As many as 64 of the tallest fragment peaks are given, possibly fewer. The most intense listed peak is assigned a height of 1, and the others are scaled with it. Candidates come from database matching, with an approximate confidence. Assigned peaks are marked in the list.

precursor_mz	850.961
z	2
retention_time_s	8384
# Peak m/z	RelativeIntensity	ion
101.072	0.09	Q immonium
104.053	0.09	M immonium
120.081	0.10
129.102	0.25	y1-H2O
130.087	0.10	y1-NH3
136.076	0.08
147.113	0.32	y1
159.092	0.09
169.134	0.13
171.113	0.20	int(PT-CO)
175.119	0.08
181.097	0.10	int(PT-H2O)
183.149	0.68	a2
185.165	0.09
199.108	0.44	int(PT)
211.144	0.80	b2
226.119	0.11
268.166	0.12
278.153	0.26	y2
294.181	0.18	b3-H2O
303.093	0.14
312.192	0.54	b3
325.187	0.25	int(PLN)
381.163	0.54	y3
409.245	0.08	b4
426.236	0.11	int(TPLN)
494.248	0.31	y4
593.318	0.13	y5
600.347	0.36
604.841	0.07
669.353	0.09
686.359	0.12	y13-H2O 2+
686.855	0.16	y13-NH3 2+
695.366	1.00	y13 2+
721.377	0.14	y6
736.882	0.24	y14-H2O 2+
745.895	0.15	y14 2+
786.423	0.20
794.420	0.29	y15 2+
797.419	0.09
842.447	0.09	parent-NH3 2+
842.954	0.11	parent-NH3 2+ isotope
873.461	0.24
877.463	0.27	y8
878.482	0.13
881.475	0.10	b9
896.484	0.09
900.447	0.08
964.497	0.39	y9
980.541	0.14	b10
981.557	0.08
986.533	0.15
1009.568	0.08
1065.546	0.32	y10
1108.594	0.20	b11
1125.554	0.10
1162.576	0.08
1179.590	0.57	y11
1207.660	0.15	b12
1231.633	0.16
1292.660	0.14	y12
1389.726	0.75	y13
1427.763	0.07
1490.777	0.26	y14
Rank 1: IPTPLNTSGVQVICMK
Probability correct: 99%
PTMs: none
Chemical formula: C74H129N19O22S2
Calculated mass: 1699.9001 Da
Explained intensity: 79%
Bonds covered: 15 of 15
Protein match: AP-2 complex subunit mu (AP2M1, Q96CW1)
Taxon: Homo sapiens
Measured neutral mass: 1699.907 Da
Stretches of unproven order: none

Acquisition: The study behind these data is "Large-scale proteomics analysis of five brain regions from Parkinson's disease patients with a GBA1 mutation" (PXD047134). The sample comes from Homo sapiens. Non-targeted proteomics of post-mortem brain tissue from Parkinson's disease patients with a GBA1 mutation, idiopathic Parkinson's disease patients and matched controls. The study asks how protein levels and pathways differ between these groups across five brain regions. Recorded for this sample: material: brain tissue; clinical group: idiopathic Parkinson's disease. Protease used: trypsin. The spectra come from Q Exactive HF, and fragmentation was by HCD.